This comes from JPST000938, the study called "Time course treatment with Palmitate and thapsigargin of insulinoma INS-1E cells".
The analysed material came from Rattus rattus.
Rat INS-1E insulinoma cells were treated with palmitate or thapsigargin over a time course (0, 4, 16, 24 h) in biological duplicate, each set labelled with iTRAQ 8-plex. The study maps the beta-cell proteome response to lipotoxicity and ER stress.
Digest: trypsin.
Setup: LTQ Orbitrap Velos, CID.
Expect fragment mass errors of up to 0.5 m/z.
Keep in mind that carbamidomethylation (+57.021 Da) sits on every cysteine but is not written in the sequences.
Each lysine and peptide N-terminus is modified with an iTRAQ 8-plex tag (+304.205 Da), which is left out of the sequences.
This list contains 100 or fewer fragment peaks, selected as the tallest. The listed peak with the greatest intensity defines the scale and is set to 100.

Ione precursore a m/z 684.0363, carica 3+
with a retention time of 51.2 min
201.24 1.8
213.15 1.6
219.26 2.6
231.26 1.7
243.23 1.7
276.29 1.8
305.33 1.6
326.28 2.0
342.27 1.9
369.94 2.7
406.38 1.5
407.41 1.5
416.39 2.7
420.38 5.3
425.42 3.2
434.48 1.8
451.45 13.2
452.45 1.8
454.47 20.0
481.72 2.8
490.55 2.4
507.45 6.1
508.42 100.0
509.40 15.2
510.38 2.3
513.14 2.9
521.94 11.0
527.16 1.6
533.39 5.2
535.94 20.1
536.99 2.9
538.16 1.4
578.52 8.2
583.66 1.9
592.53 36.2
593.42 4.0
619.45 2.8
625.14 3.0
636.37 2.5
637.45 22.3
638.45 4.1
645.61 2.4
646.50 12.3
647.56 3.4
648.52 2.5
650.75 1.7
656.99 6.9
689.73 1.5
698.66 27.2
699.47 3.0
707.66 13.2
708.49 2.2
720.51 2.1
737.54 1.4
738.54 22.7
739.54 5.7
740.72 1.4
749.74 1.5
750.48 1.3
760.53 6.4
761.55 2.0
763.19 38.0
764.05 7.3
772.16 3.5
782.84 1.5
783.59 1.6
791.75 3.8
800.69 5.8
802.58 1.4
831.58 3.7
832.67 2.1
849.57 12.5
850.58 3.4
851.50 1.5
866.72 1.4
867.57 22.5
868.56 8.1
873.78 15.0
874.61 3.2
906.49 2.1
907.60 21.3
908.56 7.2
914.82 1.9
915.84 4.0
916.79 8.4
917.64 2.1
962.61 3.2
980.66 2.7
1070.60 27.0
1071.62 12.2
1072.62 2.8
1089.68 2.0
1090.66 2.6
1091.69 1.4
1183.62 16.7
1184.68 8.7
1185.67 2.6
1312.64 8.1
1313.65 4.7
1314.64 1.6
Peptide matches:
  DLLNM(ox)YIETEGK 0.99
Modifications: oxidation on M5 | Formula: C76[13C]14H148N20[15N]2O29S | Monoisotopic mass: 2049.0914 Da | Error: -2.1 ppm | Cleavages seen: 11 of 11 | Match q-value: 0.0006 | Precursor neutral mass: 2049.087 Da | Residues the ladder does not order: none
Annotated peaks: 451.45: y1 | 508.42: y2 | 637.45: y3 | 738.54: y4 | 369.94: y4 2+ | 867.57: y5 | 980.66: y6 | 420.38: b1 | 533.39: b2 | 646.50: b3 | 760.53: b4 | 907.60: b5 | 454.47: b5 2+ | 1070.60: b6 | 535.94: b6 2+ | 1183.62: b7 | 592.53: b7 2+ | 1312.64: b8 | 656.99: b8 2+ | 707.66: b9 2+ | 772.16: b10 2+ | 619.45: y3-H2O | 720.51: y4-H2O | 849.57: y5-H2O | 962.61: y6-H2O | 698.66: b9-H2O 2+ | 763.19: b10-H2O 2+ | 452.45: y1 iso1 | 509.40: y2 iso1 | 638.45: y3 iso1 | 647.56: b3 iso1 | 739.54: y4 iso1 | 761.55: b4 iso1 | 868.56: y5 iso1 | 908.56: b5 iso1 | 1071.62: b6 iso1 | 1184.68: b7 iso1 | 1313.65: b8 iso1